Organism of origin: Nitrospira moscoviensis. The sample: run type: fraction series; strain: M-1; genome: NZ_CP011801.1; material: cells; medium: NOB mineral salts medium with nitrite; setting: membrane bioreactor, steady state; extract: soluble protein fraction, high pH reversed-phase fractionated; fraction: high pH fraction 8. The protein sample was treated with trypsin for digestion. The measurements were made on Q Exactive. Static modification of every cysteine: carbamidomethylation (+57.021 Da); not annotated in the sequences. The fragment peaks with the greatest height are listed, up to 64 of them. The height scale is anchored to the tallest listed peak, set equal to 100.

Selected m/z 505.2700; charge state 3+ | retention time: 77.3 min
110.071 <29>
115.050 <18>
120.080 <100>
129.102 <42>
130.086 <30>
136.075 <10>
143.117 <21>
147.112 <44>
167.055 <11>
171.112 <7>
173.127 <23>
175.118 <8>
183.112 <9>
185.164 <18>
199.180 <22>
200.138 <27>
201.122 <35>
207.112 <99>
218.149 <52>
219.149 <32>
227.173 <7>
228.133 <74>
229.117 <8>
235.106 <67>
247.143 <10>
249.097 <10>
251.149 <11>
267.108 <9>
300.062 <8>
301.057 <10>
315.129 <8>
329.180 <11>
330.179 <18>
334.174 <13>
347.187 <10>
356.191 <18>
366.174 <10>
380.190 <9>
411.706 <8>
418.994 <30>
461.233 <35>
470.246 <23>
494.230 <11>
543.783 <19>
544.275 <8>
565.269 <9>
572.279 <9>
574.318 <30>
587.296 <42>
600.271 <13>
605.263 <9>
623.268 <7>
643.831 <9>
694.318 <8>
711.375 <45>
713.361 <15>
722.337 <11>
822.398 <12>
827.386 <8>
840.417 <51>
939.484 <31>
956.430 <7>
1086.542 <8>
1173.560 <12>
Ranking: {"GGIISFVEHLNEAK": "near certain"}
Mods: none | Calculated mass: 1512.7936 Da | Share of listed intensity explained: 80% | Cleavages seen: 12 of 13 | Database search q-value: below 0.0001 | From protein: DNA gyrase subunit B (gyrB, A0A0K2G792) | Location: 230-243 | Species: Nitrospira moscoviensis | Neutral mass: 1512.788 Da
Annotation:
147.112	y1
218.149	y2
347.187	y3
461.233	y4
574.318	y5
711.375	y6
356.191	y6²⁺
840.417	y7
939.484	y8
470.246	y8²⁺
543.783	y9²⁺
587.296	y10²⁺
643.831	y11²⁺
115.050	b2
228.133	b3
129.102	y1-H2O
130.086	y1-NH3
201.122	y2-NH3
329.180	y3-H2O
411.706	y7-H2O²⁺
200.138	a3
143.117	internal GI-CO
171.112	internal GI
199.180	internal II-CO
207.112	internal SF-CO
219.149	internal FV-CO
227.173	internal II
229.117	internal VE
235.106	internal SF
247.143	internal FV
249.097	internal EH-H2O
251.149	internal HL
267.108	internal EH
315.129	internal NEA
334.174	internal SFV
366.174	internal VEH
380.190	internal EHL
494.230	internal EHLN
110.071	imm(H)
120.080	imm(F)